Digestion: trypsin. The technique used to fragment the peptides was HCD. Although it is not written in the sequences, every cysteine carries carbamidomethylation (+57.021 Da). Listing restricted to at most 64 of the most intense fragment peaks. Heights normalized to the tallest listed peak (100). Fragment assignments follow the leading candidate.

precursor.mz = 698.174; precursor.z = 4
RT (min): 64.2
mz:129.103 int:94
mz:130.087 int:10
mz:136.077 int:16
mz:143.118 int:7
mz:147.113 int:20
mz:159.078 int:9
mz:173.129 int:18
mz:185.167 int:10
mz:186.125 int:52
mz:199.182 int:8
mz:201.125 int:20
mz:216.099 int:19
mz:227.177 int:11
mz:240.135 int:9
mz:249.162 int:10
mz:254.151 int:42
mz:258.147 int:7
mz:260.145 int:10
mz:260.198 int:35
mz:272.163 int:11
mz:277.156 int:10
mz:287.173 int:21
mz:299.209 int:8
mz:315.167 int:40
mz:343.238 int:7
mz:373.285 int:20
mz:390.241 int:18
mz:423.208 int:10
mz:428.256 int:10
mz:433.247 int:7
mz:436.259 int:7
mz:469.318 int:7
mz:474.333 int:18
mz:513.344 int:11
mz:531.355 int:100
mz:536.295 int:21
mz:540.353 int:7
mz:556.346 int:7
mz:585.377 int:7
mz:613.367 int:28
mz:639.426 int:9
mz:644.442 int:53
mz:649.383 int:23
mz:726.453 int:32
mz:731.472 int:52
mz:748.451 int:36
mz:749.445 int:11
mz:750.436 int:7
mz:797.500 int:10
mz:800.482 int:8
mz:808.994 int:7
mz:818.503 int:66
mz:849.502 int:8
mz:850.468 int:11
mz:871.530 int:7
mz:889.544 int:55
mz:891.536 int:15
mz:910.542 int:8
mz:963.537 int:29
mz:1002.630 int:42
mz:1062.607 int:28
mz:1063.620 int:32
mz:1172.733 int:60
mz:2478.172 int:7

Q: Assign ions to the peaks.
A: y5 at 531.355; y1-H2O at 129.103; y8 at 818.503; y12 at 1172.733; y9 at 889.544; y6 at 644.442; GK internal at 186.125; y7 at 731.472; IAS-H2O internal at 254.151; y10 at 1002.630; VTGG internal at 315.167; b6 at 748.451; y2 at 260.198; b9 at 963.537; b10 at 1062.607; b5 at 649.383; b4 at 536.295; VT internal at 201.125; y3 at 373.285; y1 at 147.113; TGG internal at 216.099; VT-CO internal at 173.129; YIL internal at 390.241; y4 at 474.333; imm. Y at 136.077; IAS internal at 272.163; y5-H2O at 513.344; IL internal at 227.177; y1-NH3 at 130.087; YI-CO internal at 249.162; b2 at 260.145; b3 at 423.208; YI internal at 277.156; VTG-H2O internal at 240.135; TG internal at 159.078; IL-CO internal at 199.182; IGK internal at 299.209; b7 at 849.502; y9-H2O at 871.530; VTG internal at 258.147

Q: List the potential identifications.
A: MKYILVTGGVISGIGKGIIASSIGTILK - 99%